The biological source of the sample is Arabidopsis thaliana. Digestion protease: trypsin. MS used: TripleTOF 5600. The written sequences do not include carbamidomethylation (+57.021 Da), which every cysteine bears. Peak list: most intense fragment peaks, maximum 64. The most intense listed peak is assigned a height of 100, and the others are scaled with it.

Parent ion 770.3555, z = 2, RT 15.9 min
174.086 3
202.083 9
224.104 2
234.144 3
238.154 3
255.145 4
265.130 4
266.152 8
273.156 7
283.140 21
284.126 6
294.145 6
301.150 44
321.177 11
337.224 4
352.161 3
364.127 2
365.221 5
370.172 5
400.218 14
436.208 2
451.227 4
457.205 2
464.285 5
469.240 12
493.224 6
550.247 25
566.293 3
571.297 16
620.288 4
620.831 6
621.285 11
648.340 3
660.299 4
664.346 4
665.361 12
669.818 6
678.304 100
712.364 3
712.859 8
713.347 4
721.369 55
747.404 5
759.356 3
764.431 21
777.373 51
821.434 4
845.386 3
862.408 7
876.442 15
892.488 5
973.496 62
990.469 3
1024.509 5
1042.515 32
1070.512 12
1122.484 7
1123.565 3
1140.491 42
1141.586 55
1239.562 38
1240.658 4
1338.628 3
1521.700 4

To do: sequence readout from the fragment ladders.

A neutral mass of 1538.696 Da follows from the precursor at m/z 770.3555 with charge 2+.

y ladder from the C-terminus, baseline water + proton = 19.018:
y2 234.144: +215.126 = a gap consistent with K + S
y3 321.177: +87.033 = S
y4 436.208: +115.031 = D
y5 493.224: +57.016 = G
y6 550.247: +57.023 = G
y7 621.285: +71.038 = A
y8 678.304: +57.019 = G
y9 777.373: +99.069 = V
y10 876.442: +99.069 = V
y11 973.496: +97.054 = P
y12 1140.491: +166.995 = S(+79.97)
y13 1239.562: +99.071 = V
y14 1338.628: +99.066 = V
Intact peptide (MH+) less the final y ion: 201.08 = a gap consistent with N + S

In the b series, reading runs from the N-terminus and begins at a proton (1.007):
b2 202.083: +201.076 = a gap consistent with N + S
b3 301.150: +99.067 = V
b4 400.218: +99.068 = V
b? 862.408: +462.190 = unidentified residues
b? 990.469: +128.061 = a gap consistent with Q, or A + G

These steps get as far as [201.076 Da]VVS[+79.9663]PVVGAGGDS[215.126 Da], leaving the gaps open.

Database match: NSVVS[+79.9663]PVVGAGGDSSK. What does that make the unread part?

NS weighs 201.075, for the gap of 201.076.
SK weighs 215.127, for the gap of 215.126.
Whole peptide: calculated 1538.698 Da, measured 1538.696.

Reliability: almost certain, 99%
Assignments:
m/z 234.14: y2
m/z 321.18: y3
m/z 436.21: y4
m/z 493.22: y5
m/z 550.25: y6
m/z 621.29: y7
m/z 678.30: y8
m/z 777.37: y9
m/z 876.44: y10
m/z 973.50: y11
m/z 1140.49: y12
m/z 1239.56: y13
m/z 620.29: y13++
m/z 1338.63: y14
m/z 669.82: y14++
m/z 202.08: b2
m/z 301.15: b3
m/z 400.22: b4
m/z 862.41: b8
m/z 990.47: b10
m/z 660.30: y8-H2O
m/z 759.36: y9-H2O
m/z 1042.52: y12-H3PO4
m/z 1122.48: y12-H2O
m/z 1141.59: y13-H3PO4
m/z 571.30: y13-H3PO4++
m/z 1240.66: y14-H3PO4
m/z 620.83: y14-H3PO4++
m/z 664.35: y15-H3PO4++
m/z 283.14: b3-H2O
m/z 284.13: b3-NH3
m/z 469.24: b5-H3PO4
m/z 566.29: b6-H3PO4
m/z 665.36: b7-H3PO4
m/z 764.43: b8-H3PO4
m/z 845.39: b8-NH3
m/z 892.49: b10-H3PO4
m/z 174.09: a2
m/z 273.16: a3
m/z 721.37: prec-H3PO4++
m/z 364.13: int. VS[+79.9663]P